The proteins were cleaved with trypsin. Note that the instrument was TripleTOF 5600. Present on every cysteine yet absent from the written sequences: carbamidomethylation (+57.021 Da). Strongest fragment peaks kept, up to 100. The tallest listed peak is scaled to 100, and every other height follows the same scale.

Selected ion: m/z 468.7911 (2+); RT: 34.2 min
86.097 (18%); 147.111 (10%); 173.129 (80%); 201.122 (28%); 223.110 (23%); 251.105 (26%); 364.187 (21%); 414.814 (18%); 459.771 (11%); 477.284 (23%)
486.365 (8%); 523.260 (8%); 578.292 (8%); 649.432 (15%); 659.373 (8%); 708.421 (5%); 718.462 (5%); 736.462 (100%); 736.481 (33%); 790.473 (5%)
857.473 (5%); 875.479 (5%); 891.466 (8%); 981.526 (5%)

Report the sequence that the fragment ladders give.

Since the precursor at m/z 468.7911 has charge 2+, its neutral mass is 935.568 Da.

y series, reading in from the C-terminus, initial value water plus a proton (19.018):
y1 147.111: +128.093 = K
y 486.365: +339.254 = an unassigned stretch
y 649.432: +163.067 = Y
y 736.462: +87.030 = S
What is left from the last y ion to MH+: 200.11 = a gap that could be L/I + S, or T + V

b ladder, read from the N-terminal end, beginning with a proton (1.007):
b2 201.122: +200.115 = a gap that could be L/I + S, or T + V
b 790.473: +589.351 = an unassigned stretch
How far from the last b ion to MH+ minus water? 128.09 = K

These singly charged ions give only part of the sequence: [200.115]SY[339.254]K.

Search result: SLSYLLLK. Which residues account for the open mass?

- SL: calculated 200.116, observed 200.115
- LLL: calculated 339.252, observed 339.254
The whole peptide comes to 935.569 Da, against 935.568 measured.

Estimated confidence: 0.95
Peak labels: 147.111 = y1; 486.365 = y4; 649.432 = y5; 736.462 = y6; 201.122 = b2; 790.473 = b7; 718.462 = y6-H2O; 659.373 = b6-H2O; 173.129 = a2; 223.110 = int(SY-CO); 251.105 = int(SY); 364.187 = int(LSY); 86.097 = imm(L/I)